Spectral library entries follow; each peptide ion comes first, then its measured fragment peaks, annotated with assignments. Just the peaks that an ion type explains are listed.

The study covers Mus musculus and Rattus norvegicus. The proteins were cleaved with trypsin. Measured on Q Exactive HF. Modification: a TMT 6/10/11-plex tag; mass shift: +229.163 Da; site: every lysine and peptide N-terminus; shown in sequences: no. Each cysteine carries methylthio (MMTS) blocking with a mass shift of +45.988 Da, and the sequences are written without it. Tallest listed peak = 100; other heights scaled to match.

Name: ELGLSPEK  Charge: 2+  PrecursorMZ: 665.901
```
230.169  100 cleaved tag
331.215  20 a(1)
359.210  51 b(1)
376.273  21 y(1)
393.230  22 y(5)-NH3 2+
444.299  5 a(2)
472.294  21 b(2)
529.315  31 b(3)
602.369  32 y(3)
614.405  5 a(4)
642.397  22 b(4)
656.893  11 parent-H2O 2+
689.399  24 y(4)
701.436  3 a(5)
729.431  20 b(5)
802.481  4 y(5)
859.500  20 y(6)
972.590  19 y(7)
```
Posterior probability: 99%

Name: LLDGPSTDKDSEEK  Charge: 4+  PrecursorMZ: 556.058
```
155.080  2 int GP
230.169  100 cleaved tag
315.258  18 a(1)
343.252  29 b(1)
376.273  37 y(1)
456.336  16 b(2)
473.290  10 int DK
487.306  4 y(2)-H2O
505.315  17 y(2)
531.948  3 y(10) 3+
571.362  31 b(3)
597.338  11 y(6) 2+
610.373  5 b(4)-H2O
628.383  55 b(4)
634.357  13 y(3)
654.851  18 y(7) 2+
705.380  14 y(8) 2+
721.388  9 y(4)
739.886  4 y(9)-H2O 2+
740.378  3 y(9)-NH3 2+
748.894  11 y(9) 2+
794.454  4 b(6)-H2O
836.416  4 y(5)
```
Posterior probability: 99%

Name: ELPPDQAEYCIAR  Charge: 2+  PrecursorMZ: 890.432
```
136.075  14 imm. Y
158.091  10 y(1)-NH3
175.118  24 y(1)
185.090  3 int PD-CO
213.086  10 int PD
229.128  4 y(2)-NH3
230.169  79 cleaved tag
244.091  6 int DQ
246.155  3 y(2)
310.137  12 int PPD
331.215  52 a(1)
341.143  13 int PDQ
359.210  100 b(1)
438.196  11 int PPDQ
444.298  26 a(2)
472.294  89 b(2)
569.345  4 b(3)
638.270  5 int PPDQAE
654.785  21 y(11) 2+
671.294  13 y(5)
781.423  24 b(5)
909.480  4 b(6)
981.423  4 y(8)-H2O
999.433  37 y(8)
1109.560  5 b(8)
1114.458  11 y(9)
1211.516  13 y(10)
1308.565  77 y(11)
```
Posterior probability: 99%

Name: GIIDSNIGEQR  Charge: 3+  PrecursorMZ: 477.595
```
112.086  7 imm. R-NH3
158.091  10 y(1)-NH3
159.075  6 int GE-CO
175.118  27 y(1)
187.070  7 int GE
202.081  6 int SN
230.169  78 cleaved tag
259.195  16 a(1)
286.149  14 y(2)-NH3
287.190  60 b(1)
303.175  40 y(2)
372.278  49 a(2)
400.273  82 b(2)
432.217  9 y(3)
472.215  6 y(4)-NH3
485.363  6 a(3)
489.238  100 y(4)
513.357  35 b(3)
602.322  16 y(5)
628.383  56 b(4)
697.400  13 b(5)-H2O
699.337  6 y(6)-NH3
715.415  14 b(5)
716.361  3 y(6)
786.368  8 y(7)-NH3
801.457  11 a(6)
811.445  8 b(6)-H2O
829.456  45 b(6)
901.396  6 y(8)-NH3
```
Posterior probability: 99%